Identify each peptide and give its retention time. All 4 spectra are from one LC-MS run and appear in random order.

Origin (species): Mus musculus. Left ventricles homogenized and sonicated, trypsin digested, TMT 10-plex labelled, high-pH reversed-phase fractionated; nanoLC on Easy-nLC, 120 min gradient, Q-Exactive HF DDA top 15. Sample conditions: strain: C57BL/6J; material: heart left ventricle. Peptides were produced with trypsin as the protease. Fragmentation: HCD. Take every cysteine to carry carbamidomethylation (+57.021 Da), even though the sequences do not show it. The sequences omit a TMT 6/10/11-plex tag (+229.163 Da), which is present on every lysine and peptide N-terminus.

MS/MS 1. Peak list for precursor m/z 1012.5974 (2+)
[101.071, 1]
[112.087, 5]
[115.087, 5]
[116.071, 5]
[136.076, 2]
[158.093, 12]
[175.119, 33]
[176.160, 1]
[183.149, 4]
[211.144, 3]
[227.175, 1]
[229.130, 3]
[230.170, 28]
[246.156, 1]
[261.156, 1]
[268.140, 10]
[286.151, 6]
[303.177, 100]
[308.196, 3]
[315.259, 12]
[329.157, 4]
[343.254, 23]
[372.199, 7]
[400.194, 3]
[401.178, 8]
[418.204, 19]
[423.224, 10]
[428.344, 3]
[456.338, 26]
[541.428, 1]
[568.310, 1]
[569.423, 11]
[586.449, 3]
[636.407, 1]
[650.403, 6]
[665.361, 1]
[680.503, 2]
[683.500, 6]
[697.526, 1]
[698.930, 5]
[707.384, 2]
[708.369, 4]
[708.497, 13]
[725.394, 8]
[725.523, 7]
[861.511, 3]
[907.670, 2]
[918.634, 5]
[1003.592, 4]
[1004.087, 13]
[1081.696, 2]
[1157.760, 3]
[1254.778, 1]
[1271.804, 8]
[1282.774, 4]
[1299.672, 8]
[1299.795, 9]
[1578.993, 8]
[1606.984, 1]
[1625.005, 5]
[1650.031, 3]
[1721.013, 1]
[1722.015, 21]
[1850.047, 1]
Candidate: ILIRPLYSNPPLN(deam)GAR
Reliability: confident
What each peak is: 112.09: immonium R-NH3, 136.08: immonium Y, 158.09: y1-NH3, 175.12: y1, 183.15: internal PL-CO, 211.14: internal PL, 227.18: internal LI, 229.13: y2-NH3, 230.17: cleaved tag, 246.16: y2, 286.15: y3-NH3, 303.18: y3, 308.20: internal PPL, 315.26: a1, 343.25: b1, 400.19: y4-H2O, 401.18: y4-NH3, 418.20: y4, 423.22: internal PPLN(deam), 428.34: a2, 456.34: b2, 541.43: a3, 569.42: b3, 650.40: b9++, 697.53: a4, 698.93: b10++, 708.37: y7-NH3, 708.50: b4-NH3, 725.39: y7, 725.52: b4, 861.51: b13++, 918.63: b6-NH3, 1003.59: parent-H2O++, 1004.09: parent-NH3++, 1081.70: b7-NH3, 1271.80: a9, 1282.77: b9-NH3, 1299.67: y12, 1299.80: b9, 1578.99: a12, 1606.98: b12, 1722.02: b13
Retention time: 58.7 min

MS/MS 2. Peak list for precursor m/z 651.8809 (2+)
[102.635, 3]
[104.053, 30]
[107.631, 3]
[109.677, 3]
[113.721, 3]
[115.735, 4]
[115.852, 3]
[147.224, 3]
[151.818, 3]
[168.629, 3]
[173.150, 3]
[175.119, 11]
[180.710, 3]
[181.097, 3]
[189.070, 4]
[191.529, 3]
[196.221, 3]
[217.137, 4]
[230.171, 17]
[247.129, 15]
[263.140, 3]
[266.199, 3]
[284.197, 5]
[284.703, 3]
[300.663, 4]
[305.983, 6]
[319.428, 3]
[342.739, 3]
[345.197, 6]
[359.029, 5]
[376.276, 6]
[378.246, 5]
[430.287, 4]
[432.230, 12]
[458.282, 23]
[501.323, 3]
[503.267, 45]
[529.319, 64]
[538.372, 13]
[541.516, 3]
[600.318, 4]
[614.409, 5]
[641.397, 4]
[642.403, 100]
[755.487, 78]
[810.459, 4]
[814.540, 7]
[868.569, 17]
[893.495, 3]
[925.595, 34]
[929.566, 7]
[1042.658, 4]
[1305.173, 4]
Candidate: DLAILLGMLD
Reliability: confident
What each peak is: 104.05: immonium M, 189.07: internal GM, 230.17: cleaved tag, 247.13: y2, 284.20: internal LLG, 345.20: b1, 430.29: a2, 458.28: b2, 501.32: a3, 529.32: b3, 614.41: a4, 642.40: b4, 755.49: b5, 868.57: b6, 925.60: b7
Retention time: 104.8 min

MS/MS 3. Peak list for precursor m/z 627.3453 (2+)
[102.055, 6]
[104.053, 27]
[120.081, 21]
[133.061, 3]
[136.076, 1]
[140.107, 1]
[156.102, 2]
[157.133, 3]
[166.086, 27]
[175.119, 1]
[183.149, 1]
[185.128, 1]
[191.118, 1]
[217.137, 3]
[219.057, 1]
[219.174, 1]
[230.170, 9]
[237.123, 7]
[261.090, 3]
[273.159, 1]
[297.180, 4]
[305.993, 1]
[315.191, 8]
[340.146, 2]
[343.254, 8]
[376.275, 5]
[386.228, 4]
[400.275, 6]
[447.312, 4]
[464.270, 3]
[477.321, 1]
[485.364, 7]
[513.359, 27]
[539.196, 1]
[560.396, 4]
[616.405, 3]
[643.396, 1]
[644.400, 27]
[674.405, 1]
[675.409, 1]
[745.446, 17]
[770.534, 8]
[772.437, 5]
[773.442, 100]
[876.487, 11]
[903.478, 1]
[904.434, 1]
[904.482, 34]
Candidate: LGLMEMIAF
Reliability: confident
What each peak is: 102.06: immonium E, 104.05: immonium M, 120.08: immonium F, 157.13: internal IA-CO, 166.09: y1, 185.13: internal IA, 230.17: cleaved tag, 237.12: y2, 261.09: internal ME, 343.25: b1, 400.28: b2, 485.36: a3, 513.36: b3, 616.41: a4, 644.40: b4, 745.45: a5, 773.44: b5, 876.49: a6, 904.48: b6
Retention time: 99.5 min

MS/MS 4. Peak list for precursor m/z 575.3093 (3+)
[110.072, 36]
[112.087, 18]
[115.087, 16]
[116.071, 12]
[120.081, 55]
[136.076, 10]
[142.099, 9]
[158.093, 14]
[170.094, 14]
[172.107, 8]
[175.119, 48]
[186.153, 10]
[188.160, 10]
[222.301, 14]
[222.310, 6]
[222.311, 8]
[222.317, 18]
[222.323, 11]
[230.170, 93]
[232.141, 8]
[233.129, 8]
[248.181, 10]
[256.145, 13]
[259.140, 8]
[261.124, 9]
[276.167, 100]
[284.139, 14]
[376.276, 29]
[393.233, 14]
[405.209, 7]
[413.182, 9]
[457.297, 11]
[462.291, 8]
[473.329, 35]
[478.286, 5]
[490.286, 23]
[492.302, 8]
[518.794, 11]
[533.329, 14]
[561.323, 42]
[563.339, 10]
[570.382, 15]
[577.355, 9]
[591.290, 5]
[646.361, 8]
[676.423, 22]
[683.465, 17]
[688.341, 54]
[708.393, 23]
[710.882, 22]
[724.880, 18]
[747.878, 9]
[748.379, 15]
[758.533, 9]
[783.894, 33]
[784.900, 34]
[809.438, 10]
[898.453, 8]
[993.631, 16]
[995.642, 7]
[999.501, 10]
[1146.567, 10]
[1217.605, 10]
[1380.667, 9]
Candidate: PYAFTARPWETR
Reliability: confident
What each peak is: 112.09: immonium R-NH3, 120.08: immonium F, 136.08: immonium Y, 158.09: y1-NH3, 175.12: y1, 230.17: cleaved tag, 256.15: internal PW-CO, 259.14: y2-NH3, 276.17: y2, 284.14: internal PW, 405.21: y3, 413.18: internal PWE, 462.29: a2, 490.29: b2, 518.79: b7++, 533.33: a3, 561.32: b3, 591.29: y4, 688.34: y5, 708.39: b4, 724.88: b10++, 809.44: b5, 898.45: y7-NH3, 999.50: y8-NH3, 1146.57: y9-NH3, 1217.61: y10-NH3, 1380.67: y11-NH3
Retention time: 48.6 min